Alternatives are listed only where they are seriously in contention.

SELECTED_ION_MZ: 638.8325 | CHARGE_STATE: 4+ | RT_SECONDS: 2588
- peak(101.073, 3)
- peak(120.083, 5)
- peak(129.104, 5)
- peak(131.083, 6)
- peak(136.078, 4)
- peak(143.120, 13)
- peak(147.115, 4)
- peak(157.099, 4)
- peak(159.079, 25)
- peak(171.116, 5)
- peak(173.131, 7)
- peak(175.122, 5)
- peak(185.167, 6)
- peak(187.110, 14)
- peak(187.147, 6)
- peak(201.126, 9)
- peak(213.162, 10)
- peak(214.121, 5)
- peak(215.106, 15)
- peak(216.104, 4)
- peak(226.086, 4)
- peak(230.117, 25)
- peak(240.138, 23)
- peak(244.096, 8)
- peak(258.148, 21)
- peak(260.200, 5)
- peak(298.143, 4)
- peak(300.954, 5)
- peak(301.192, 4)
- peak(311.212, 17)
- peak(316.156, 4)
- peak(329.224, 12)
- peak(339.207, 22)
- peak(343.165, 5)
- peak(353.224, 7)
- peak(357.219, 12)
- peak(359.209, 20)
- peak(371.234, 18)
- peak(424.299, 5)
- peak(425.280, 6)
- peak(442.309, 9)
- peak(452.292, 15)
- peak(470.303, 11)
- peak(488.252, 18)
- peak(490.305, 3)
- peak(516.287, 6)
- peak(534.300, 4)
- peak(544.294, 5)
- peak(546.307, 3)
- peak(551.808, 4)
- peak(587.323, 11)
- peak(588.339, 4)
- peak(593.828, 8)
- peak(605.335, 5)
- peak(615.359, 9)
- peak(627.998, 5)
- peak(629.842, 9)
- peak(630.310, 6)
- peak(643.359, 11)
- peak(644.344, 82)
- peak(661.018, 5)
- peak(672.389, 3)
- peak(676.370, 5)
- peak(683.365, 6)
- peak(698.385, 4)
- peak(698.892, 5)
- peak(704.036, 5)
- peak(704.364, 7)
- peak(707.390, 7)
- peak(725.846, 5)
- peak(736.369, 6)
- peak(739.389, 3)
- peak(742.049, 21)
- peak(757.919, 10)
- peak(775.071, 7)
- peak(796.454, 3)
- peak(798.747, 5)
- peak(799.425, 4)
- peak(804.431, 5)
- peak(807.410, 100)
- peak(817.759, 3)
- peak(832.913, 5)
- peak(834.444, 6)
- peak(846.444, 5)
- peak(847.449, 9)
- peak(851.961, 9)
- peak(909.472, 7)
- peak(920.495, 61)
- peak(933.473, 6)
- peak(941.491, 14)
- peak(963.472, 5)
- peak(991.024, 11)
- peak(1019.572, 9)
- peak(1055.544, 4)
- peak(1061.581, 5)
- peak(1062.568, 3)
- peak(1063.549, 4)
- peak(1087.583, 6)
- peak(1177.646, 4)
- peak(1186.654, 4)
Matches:
  TGAVNEVTFRPGDKFEQADITTR (confidence 0.99)
Elemental formula: C110H174N32O38 | Precursor error: +13.4 ppm | Explained intensity: 22% | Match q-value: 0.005
Peak annotations: immonium Q (101.073); immonium F (120.083); a2 (131.083); b2 (159.079); y1 (175.122); b3 (230.117); int VNE (343.165); y3-H2O (359.209); y4 (490.305); y5-H2O (587.323); y5 (605.335); y16 3+ (627.998); y17 3+ (661.018); y6 (676.370); y18 3+ (704.036); y18 3+ 13C (704.364); y19 3+ (742.049); y20 3+ (775.071); y21 3+ (798.747); y7 (804.431); y22 3+ (817.759); y8 (933.473); y16 2+ (941.491); y17 2+ (991.024); y18 2+ (1055.544)

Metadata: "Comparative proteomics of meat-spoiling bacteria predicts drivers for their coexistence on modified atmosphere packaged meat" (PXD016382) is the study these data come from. Recorded for this sample: material: bacterial cells; medium: meat simulation medium; time: exponential growth phase. The peptides result from digestion with trypsin. Fragment spectra were generated by HCD and measured on Q Exactive HF-X.